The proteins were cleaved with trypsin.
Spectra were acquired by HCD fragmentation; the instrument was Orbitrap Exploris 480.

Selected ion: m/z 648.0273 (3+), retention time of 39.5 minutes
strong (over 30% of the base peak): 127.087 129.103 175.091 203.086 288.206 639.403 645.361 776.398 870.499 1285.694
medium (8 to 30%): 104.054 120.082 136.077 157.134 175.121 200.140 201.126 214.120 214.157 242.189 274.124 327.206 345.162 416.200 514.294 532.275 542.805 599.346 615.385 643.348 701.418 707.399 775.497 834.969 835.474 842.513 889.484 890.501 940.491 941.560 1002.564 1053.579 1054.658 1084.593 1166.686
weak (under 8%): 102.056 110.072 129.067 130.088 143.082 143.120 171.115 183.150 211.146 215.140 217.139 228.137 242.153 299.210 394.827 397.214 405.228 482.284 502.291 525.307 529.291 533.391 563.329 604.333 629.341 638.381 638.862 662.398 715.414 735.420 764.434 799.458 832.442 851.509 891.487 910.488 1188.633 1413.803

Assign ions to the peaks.
175.121 y1 | 288.206 y2 | 532.275 y4 | 645.361 y5 | 776.398 y6 | 889.484 y7 | 1002.564 y8 | 1188.633 y10 | 1285.694 y11 | 643.348 y11^2 | 1413.803 y12 | 707.399 y12^2 | 799.458 y14^2 | 834.969 y15^2 | 870.499 y16^2 | 203.086 b2 | 274.124 b3 | 345.162 b4 | 416.200 b5 | 529.291 b6 | 940.491 b10 | 1053.579 b11 | 1166.686 b12 | 175.091 a2 | 143.082 internal-AA | 214.120 internal-AAA | 242.189 internal-LK | 327.206 internal-AAAL | 397.214 internal-PGEI | 102.056 imm. E | 104.054 imm. M | 835.474 y15^2 isotope

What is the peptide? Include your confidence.
AMAAALKPGEILMLEN(deam)LR - 98%

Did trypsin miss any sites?
No missed sites.

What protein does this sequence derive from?
Phosphoglycerate kinase (pgk, A0A4P6HL23, Solidesulfovibrio carbinolicus), residues 101 to 118.

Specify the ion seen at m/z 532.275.
m/z 532.275, ion y4, the last 4 residues (ENLR), charge 1+.

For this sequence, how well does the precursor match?
The calculated m/z equals 648.0215; accordingly, the error equals +8.9 ppm.